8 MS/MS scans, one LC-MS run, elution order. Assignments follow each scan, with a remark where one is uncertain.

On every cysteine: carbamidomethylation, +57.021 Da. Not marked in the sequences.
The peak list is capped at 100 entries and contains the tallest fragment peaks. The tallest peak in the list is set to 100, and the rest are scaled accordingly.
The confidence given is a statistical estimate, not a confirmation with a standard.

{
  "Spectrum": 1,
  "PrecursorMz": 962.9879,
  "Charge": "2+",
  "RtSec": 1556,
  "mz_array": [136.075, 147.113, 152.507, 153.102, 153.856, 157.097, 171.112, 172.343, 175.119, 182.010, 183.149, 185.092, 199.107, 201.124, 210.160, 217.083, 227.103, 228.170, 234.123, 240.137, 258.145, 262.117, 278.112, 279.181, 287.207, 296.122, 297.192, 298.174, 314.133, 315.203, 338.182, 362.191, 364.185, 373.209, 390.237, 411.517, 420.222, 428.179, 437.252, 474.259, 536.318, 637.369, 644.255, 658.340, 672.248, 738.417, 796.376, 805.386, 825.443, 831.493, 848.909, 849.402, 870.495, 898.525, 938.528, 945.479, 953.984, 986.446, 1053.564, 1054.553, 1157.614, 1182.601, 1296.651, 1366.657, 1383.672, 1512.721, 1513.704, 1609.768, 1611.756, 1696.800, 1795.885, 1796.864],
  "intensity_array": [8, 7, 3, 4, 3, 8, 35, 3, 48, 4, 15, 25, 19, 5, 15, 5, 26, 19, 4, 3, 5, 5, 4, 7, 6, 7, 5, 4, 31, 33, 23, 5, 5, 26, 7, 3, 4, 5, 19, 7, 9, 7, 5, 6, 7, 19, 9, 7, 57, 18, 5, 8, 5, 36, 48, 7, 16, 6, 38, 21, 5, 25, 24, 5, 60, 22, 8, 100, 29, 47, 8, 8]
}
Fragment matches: no assignments
Candidates, best first: not identified
Precursor neutral mass: 1923.961 Da

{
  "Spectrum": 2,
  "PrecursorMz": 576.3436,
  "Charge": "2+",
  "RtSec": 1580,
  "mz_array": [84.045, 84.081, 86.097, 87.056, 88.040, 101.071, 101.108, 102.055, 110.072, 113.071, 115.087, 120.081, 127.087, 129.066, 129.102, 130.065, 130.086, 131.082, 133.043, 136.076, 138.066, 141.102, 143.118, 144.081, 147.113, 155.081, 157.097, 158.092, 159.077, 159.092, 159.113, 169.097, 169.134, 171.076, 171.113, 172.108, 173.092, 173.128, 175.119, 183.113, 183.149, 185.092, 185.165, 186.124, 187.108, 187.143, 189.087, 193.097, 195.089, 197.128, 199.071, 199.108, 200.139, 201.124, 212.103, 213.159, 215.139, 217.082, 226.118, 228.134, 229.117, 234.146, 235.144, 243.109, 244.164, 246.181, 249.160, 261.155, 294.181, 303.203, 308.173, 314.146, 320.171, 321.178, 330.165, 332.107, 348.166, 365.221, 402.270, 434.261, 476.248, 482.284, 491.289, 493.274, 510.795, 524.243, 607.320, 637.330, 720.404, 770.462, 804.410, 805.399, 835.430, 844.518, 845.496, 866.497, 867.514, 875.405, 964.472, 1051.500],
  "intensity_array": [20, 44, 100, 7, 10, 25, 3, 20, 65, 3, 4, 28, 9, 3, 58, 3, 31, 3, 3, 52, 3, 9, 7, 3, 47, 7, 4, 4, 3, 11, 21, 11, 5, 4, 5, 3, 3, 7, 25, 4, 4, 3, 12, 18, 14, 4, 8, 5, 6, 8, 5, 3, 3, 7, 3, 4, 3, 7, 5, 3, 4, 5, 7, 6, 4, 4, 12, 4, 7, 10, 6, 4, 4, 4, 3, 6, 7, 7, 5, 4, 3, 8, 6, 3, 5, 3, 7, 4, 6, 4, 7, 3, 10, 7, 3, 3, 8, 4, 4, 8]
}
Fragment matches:
immonium L/I 86.097
immonium H 110.072
y1-H2O 129.102
y1 147.113
immonium K-NH3 84.081
y1-NH3 130.086
y3 303.203
immonium D 88.040
y9-H2O++ 482.284
a2 143.118
y8 844.518
b3 308.173
y9++ 491.289
y4 402.270
y10-H2O++ 510.795
b2 171.113
y2 246.181
b6 637.330
TDI internal 330.165
b5 524.243
immonium K 101.108
Candidates, best first:
  LGHTDILVGVK - 99%
Theoretical neutral mass: 1150.6710 Da
Precursor mass error: +1.4 ppm
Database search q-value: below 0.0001
Precursor neutral mass: 1150.673 Da
Stretches of unproven order: L1-G2, T4-D5

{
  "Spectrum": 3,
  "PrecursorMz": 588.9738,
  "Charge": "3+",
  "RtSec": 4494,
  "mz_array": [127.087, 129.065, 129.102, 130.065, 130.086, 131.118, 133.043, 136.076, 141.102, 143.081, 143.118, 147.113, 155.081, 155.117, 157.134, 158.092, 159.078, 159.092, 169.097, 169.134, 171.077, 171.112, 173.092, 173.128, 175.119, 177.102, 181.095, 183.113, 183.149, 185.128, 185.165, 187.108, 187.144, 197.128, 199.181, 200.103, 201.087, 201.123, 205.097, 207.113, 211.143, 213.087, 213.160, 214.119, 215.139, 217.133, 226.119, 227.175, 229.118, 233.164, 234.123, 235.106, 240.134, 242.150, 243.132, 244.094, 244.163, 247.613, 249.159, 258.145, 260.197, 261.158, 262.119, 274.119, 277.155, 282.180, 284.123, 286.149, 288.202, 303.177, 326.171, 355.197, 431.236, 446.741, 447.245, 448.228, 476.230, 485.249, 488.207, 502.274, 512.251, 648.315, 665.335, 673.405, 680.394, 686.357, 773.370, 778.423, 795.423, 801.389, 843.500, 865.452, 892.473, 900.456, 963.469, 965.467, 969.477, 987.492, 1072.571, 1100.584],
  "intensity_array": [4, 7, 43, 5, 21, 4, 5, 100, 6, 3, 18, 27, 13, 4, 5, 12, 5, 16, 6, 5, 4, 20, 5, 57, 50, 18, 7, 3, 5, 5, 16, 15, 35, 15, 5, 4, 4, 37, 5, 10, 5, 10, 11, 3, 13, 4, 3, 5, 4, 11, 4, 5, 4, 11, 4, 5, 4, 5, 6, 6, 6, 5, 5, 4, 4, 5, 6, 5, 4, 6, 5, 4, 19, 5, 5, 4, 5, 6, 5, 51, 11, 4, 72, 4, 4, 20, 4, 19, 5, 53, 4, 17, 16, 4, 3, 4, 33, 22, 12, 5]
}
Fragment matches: no assignments
Candidates, best first: no peptide assigned
Precursor neutral mass: 1763.900 Da

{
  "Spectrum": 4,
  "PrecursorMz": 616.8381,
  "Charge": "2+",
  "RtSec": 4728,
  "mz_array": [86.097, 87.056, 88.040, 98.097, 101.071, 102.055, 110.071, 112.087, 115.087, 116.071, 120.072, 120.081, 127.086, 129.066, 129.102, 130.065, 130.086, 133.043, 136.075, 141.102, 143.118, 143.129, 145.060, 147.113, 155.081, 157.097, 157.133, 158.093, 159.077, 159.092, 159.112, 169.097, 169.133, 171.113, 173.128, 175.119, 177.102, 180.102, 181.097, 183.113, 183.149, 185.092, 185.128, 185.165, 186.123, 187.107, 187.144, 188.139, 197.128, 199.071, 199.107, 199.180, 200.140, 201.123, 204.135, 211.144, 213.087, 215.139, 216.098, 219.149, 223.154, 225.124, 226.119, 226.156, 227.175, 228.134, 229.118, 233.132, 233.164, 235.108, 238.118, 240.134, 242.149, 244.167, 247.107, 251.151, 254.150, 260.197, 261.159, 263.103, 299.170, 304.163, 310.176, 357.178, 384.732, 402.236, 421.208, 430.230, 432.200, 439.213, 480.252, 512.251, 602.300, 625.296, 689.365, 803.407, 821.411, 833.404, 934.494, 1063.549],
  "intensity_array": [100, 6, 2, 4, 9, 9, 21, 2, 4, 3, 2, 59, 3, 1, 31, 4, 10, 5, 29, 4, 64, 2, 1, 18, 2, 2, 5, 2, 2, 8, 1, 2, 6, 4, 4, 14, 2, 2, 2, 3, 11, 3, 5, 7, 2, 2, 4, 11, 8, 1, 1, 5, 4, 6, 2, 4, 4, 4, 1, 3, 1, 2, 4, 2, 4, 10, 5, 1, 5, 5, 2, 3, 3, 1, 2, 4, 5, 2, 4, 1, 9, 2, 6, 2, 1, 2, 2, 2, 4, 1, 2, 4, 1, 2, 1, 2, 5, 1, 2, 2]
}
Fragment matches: no assignments
Candidates, best first: unknown
Precursor neutral mass: 1231.662 Da

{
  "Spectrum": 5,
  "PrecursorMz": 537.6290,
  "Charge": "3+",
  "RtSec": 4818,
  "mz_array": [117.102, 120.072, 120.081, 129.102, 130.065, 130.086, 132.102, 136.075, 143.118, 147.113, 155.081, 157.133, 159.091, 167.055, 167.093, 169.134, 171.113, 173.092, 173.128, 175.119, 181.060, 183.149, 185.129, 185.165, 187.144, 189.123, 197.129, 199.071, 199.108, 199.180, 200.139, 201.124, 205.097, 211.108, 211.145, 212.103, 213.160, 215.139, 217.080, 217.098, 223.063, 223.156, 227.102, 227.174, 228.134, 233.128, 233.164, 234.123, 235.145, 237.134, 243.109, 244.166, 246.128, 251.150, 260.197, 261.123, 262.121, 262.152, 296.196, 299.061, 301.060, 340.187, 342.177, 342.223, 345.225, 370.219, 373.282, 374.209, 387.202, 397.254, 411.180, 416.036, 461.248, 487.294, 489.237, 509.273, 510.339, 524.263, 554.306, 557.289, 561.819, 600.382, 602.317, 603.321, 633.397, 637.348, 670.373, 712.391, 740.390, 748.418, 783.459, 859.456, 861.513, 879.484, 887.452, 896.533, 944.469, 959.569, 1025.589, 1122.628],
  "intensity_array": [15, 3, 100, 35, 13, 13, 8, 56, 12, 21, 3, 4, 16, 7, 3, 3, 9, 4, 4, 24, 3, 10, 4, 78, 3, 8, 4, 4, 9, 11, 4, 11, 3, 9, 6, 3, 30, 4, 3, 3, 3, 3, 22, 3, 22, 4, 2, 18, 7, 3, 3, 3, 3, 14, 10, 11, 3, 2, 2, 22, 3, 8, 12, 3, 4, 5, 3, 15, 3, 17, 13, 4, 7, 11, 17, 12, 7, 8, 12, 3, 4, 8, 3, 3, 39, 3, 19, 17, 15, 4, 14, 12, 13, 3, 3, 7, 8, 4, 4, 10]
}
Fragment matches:
immonium F 120.081
y1-H2O 129.102
b2 228.134
y1 147.113
y5 670.373
b4 489.237
y3 397.254
y6 783.459
CIH internal 411.180
y1-NH3 130.086
b3 342.177
y9 1122.628
y2 260.197
b2-NH3 211.108
LCIH internal 524.263
PEI internal 340.187
y7 896.533
a4 461.248
y4 510.339
a2 200.139
y9++ 561.819
y8 1025.589
Candidates, best first:
  VQNFPEILCIHLK - 99%
Theoretical neutral mass: 1609.8650 Da
Precursor mass error: +0.1 ppm
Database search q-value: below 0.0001
Precursor neutral mass: 1609.865 Da
Stretches of unproven order: V1-Q2
Apparently also in the isolation window: RGGVPSWFGL [z=2] - y1 132.102, y2 189.123, b4 370.219, b6 554.306, b8 887.452, b9 944.469

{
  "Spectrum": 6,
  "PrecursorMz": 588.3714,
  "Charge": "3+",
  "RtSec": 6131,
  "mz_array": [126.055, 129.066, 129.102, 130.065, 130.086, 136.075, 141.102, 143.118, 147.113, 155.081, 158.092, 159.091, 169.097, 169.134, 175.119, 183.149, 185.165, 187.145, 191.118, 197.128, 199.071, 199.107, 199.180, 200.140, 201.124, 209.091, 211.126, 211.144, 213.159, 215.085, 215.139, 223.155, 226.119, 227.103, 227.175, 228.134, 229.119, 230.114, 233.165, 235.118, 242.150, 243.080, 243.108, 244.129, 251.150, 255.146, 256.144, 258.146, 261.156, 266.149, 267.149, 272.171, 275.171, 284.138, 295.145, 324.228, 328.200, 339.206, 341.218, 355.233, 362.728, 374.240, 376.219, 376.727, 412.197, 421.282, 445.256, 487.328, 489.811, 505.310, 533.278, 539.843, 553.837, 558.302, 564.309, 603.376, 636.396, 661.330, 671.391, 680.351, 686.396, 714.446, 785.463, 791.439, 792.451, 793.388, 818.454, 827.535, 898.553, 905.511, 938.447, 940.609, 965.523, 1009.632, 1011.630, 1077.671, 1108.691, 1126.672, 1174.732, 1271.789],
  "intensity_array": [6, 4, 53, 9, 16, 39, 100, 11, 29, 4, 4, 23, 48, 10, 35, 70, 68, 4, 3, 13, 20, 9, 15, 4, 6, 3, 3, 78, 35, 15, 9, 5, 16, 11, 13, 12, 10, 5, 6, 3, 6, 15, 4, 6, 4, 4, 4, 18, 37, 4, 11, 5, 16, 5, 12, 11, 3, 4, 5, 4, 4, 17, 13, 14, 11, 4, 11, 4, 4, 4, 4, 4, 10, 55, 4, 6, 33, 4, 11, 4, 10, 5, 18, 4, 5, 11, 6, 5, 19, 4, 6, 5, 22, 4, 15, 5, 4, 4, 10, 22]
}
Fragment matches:
a2 141.102
y1-H2O 129.102
b2 169.097
y2 261.156
y11++ 636.396
y1 147.113
y11 1271.789
y3 374.240
y1-NH3 130.086
LPPH internal 445.256
PIL internal 324.228
y10 1174.732
PPHLLQ internal 686.396
y2-NH3 244.129
y8 940.609
LQV internal 341.218
y7 827.535
y6 714.446
y9 1077.671
y4 487.328
LLQ internal 355.233
PPIL internal 421.282
b3 266.149
Candidates, best first:
  APPILPPHLLQVILNK - 99%
Theoretical neutral mass: 1762.0869 Da
Precursor mass error: +3.1 ppm
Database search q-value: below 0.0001
Precursor neutral mass: 1762.092 Da
Stretches of unproven order: A1-P2, Q11-V12

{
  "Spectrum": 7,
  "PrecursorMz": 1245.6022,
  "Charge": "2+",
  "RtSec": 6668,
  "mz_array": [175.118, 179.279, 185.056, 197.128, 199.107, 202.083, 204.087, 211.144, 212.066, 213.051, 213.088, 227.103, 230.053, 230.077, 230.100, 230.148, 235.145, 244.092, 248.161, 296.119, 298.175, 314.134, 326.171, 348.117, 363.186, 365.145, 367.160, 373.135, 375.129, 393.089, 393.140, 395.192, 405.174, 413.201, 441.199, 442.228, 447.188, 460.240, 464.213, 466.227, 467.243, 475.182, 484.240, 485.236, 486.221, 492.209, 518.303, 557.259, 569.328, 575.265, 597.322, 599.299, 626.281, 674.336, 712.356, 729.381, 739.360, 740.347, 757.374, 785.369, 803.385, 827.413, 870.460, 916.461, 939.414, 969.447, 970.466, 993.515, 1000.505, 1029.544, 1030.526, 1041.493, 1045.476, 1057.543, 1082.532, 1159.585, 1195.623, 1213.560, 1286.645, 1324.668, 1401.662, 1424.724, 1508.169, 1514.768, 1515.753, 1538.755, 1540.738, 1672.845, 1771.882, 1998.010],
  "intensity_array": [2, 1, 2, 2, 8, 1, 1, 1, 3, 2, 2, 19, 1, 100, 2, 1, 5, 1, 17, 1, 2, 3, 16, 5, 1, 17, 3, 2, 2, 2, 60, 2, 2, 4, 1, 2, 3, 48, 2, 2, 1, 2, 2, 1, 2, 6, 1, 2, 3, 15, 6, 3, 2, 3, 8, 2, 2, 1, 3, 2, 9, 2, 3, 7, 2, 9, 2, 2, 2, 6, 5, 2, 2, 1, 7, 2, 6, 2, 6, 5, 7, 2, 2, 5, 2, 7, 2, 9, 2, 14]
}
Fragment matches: no assignments
Candidates, best first: none found
Precursor neutral mass: 2489.190 Da
Some peaks fit a peptide that may have been co-isolated: DNYVPEVSALDQEIIEVDPDTK [z=2] - b2 230.077, y2 248.161, y3 363.186, b3 393.140, y4 460.240, b4 492.209, y5 575.265, y6 674.336, y8 916.461, y9 1029.544, y11 1286.645, y13 1514.768

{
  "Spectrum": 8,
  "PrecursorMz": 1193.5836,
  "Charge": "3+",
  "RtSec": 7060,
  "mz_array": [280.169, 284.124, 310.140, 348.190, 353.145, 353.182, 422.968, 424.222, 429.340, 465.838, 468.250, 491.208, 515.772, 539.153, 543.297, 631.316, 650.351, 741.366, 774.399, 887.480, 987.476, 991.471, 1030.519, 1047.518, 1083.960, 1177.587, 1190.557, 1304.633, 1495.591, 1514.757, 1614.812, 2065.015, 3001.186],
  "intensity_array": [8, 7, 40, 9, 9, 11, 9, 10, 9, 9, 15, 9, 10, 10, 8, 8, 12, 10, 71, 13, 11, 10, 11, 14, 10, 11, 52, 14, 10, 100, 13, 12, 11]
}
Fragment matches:
y13 1514.757
y7 774.399
b10 1190.557
PIEQ internal 468.250
y9 1047.518
y11 1304.633
y8 887.480
b17 2065.015
b9 1030.519
PIEQCL internal 741.366
b9++ 515.772
y3 348.190
Candidates, best first:
  GQYRPSDLLCPETYVWVPIEQCLPSLENSK - 90%
Theoretical neutral mass: 3577.7221 Da
Precursor mass error: +1.9 ppm
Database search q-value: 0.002
Precursor neutral mass: 3577.729 Da
Stretches of unproven order: G1-L9, P11-V17, P18-I19, E20-Q21, P24-E27, N28-K30

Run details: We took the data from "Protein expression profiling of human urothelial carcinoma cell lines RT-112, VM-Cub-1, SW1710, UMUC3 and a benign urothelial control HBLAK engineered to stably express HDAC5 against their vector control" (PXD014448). The sample was obtained from Homo sapiens. Recorded for this sample: strain: UM-UC-3; material: cultured cells; genotype: HDAC5 overexpression (lentiviral); health: urothelial carcinoma; medium: DMEM GlutaMAX with 10% fetal calf serum. Peptides were produced with trypsin as the protease. Spectra from Q Exactive, fragmentation method HCD.